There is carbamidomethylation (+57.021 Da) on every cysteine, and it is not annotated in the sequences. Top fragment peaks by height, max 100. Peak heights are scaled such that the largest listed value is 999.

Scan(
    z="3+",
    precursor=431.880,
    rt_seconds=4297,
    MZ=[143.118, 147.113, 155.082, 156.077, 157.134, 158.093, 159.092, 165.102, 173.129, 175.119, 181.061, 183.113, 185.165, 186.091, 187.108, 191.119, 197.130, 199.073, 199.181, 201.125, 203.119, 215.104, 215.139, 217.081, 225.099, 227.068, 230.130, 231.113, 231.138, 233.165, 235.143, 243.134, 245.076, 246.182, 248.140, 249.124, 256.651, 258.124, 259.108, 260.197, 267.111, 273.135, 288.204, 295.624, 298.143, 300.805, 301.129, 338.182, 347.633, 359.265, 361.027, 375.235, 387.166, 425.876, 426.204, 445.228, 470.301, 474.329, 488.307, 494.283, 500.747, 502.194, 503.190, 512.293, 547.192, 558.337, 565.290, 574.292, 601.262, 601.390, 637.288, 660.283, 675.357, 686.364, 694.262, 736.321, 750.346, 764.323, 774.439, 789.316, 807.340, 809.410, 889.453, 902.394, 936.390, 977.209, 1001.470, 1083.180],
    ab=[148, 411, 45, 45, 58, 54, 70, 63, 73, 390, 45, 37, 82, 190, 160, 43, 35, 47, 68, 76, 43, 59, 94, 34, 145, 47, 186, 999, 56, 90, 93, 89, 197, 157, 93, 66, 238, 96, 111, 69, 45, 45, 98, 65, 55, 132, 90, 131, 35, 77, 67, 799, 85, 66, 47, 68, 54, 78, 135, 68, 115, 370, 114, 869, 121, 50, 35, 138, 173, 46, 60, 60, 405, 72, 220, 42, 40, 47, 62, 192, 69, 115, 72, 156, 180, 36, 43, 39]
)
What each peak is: 158.093 [y1-NH3], 175.119 [y1], 248.140 [a2], 256.651 [y4++], 258.124 [b2-H2O], 259.108 [b2-NH3], 288.204 [y2], 338.182 [y5++], 375.235 [y3], 387.166 [b3-H2O], 425.876 [prec-H2O+++], 426.204 [prec-NH3+++], 445.228 [y7++], 494.283 [y4-H2O], 500.747 [y8-H2O++], 502.194 [b4-H2O], 512.293 [y4], 601.262 [b5-H2O], 675.357 [y5], 764.323 [b6-H2O], 889.453 [y7], 1001.470 [y8-NH3]
Putative peptide: QFEDVYHSLR - 0.99
Modified residues: none | Molecular formula: C58H84N16O18 | Theoretical neutral mass: 1292.6149 Da | Explained intensity: 39% | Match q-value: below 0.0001 | Protein match: Arylacetamide deacetylase (Aadac, Q9QZH8) | Protein positions: 155-164 | Species: Rattus norvegicus | Observed mass: 1292.618 Da | Residues whose order the peaks leave open: Q1-E3, D4-V5

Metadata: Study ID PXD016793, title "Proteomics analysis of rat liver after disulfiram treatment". Origin (species): Rattus norvegicus. Liver homogenized in sodium deoxycholate buffer, reduced/alkylated (TCEP, chloroacetamide), trypsin digested, SDB-RPS StageTip cleanup; nanoLC C18 120 min gradient, Q Exactive HF-X DDA top20 HCD positive mode; MaxQuant LFQ. Recorded for this sample: strain: Sprague-Dawley; material: liver; treatment: none (standard diet alone); dose: 0 mg/kg body weight; medium: standard diet; time: 12 weeks. Proteins were subjected to digestion with trypsin. MS2 fragmentation method: HCD.